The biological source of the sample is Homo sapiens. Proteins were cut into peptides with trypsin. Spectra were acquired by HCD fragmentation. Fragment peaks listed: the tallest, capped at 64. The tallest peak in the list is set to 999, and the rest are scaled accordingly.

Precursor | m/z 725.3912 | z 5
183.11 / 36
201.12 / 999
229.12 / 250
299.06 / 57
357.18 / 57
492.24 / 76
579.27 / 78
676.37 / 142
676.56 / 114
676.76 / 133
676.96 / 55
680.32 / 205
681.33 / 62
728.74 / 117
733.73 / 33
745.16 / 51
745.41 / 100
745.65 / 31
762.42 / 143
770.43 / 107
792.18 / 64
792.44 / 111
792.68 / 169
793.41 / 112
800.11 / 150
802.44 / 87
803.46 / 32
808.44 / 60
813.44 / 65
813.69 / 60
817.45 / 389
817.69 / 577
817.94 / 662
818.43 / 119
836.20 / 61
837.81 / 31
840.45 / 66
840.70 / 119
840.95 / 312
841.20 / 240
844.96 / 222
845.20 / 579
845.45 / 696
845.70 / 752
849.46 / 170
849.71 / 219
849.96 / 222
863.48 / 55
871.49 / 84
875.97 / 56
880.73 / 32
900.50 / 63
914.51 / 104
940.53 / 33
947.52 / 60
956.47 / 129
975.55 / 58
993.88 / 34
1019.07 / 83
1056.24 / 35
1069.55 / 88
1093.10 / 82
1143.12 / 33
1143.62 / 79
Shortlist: {"DLQTSTHVETLLTFSALKRHFKLYLTSSTER": "confident"}
Modified residues: none; Calculated monoisotopic mass: 3621.9155 Da; Mass error: +1.1 ppm; Explained intensity: 29%; Cleavages seen: 17 of 30; Protein's organism: Homo sapiens; Neutral mass: 3621.920 Da
Annotated peaks: {"201.12": "a2", "229.12": "b2", "357.18": "b3", "492.24": "y4", "579.27": "y5", "680.32": "y6", "728.74": "y18³⁺", "762.42": "y19³⁺", "793.41": "y7", "800.11": "y20³⁺", "837.81": "y21³⁺", "871.49": "y22³⁺", "914.51": "y23³⁺", "947.52": "y24³⁺", "956.47": "y8", "975.55": "y16²⁺", "1019.07": "y17²⁺", "1069.55": "y9", "1143.12": "y19²⁺", "1143.62": "y19²⁺+i"}